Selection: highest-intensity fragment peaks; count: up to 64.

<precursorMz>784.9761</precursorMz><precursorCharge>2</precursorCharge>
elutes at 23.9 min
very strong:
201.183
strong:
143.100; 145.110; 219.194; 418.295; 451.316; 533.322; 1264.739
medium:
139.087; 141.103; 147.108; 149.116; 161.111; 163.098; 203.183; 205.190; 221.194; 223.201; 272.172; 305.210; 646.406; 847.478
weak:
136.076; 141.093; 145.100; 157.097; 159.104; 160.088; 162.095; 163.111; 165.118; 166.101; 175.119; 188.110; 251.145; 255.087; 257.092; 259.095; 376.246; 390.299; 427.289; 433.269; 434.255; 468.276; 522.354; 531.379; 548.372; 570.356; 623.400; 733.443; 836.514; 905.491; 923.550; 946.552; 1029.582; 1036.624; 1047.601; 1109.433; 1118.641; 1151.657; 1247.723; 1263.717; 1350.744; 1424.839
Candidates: {"(itraq8)-LDLSNVTAK(itraq8)": "high, 99%"}
Modified residues: an iTRAQ 8-plex tag on the N-terminus and an iTRAQ 8-plex tag on K9
Molecular formula: C55[13C]14H121N17[15N]2O21
Monoisotopic mass: 1567.9395 Da
Mass error: -1.2 ppm
Intensity explained: 29%
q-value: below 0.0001
Labelled peaks: 305.210 [cleaved tag] | 390.299 [a1] | 418.295 [b1] | 451.316 [y1] | 522.354 [y2] | 533.322 [b2] | 623.400 [y3] | 646.406 [b3] | 733.443 [b4] | 836.514 [y5] | 847.478 [b5] | 923.550 [y6] | 946.552 [b6] | 1029.582 [b7-H2O] | 1036.624 [y7] | 1047.601 [b7] | 1118.641 [b8] | 1151.657 [y8]

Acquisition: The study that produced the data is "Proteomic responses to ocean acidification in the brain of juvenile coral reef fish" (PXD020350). The material is from Acanthochromis polyacanthus. Sample conditions: material: whole brain; time: juvenile, 5 weeks old; extract: protein, tryptic peptides, SCX fractionated; mixed channels: control and elevated CO2 (short-term, long-term, inter-generational) for sensitive and tolerant parental phenotypes. Proteins were subjected to digestion with trypsin. Which instrument? Q Exactive HF.